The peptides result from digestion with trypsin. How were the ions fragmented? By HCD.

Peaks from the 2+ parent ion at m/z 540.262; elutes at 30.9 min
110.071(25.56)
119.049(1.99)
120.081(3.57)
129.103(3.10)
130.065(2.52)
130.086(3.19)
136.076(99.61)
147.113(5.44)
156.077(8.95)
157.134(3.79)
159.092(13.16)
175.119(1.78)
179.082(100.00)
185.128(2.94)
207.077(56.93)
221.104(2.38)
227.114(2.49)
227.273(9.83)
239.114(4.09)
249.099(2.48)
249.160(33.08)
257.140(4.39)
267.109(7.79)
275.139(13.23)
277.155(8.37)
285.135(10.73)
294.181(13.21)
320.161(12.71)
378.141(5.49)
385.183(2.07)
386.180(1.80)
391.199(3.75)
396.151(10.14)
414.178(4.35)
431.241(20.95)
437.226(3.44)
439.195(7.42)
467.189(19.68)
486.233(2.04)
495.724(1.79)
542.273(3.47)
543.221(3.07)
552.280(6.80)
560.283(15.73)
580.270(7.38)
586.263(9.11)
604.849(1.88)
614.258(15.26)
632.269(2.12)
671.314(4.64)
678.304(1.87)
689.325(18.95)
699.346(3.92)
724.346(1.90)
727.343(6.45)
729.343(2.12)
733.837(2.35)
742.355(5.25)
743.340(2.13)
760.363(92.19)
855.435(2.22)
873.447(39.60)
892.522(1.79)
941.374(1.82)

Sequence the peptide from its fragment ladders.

The precursor at m/z 540.262 with charge 2+ has a neutral mass of 1078.509 Da.

Start at 19.018 (water plus a proton) and follow the y series from the C-terminus:
y1 147.113: +128.095 = K
y2 294.181: +147.068 = F
y3 431.241: +137.060 = H
y4 560.283: +129.042 = E
y5 689.325: +129.042 = E
y6 760.363: +71.038 = A
y7 873.447: +113.084 = L/I
Subtracting the last y ion from MH+: 206.07 = Y with the terminal +43.01

b series | from N-terminus | start H+ (1.007):
b1 207.077: +206.070 = Y with the terminal +43.01
b2 320.161: +113.084 = L/I
b3 391.199: +71.038 = A

Match: [+43.0058]-YLAEEHFK, calculated mass 1078.508 Da. These steps cannot tell L from I.

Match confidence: highly likely
Identified fragments:
147.113	y1
294.181	y2
431.241	y3
560.283	y4
689.325	y5
760.363	y6
873.447	y7
437.226	y7++
207.077	b1
320.161	b2
391.199	b3
129.103	y1-H2O
130.086	y1-NH3
277.155	y2-NH3
542.273	y4-H2O
671.314	y5-H2O
742.355	y6-H2O
743.340	y6-NH3
855.435	y7-H2O
179.082	a1
157.134	internal LA-CO
185.128	internal LA
239.114	internal EH-CO
249.099	internal EH-H2O
257.140	internal HF-CO
267.109	internal EH
285.135	internal HF
378.141	internal EEH-H2O
396.151	internal EEH
414.178	internal EHF
467.189	internal AEEH
543.221	internal EEHF
110.071	H immonium
120.081	F immonium
136.076	Y immonium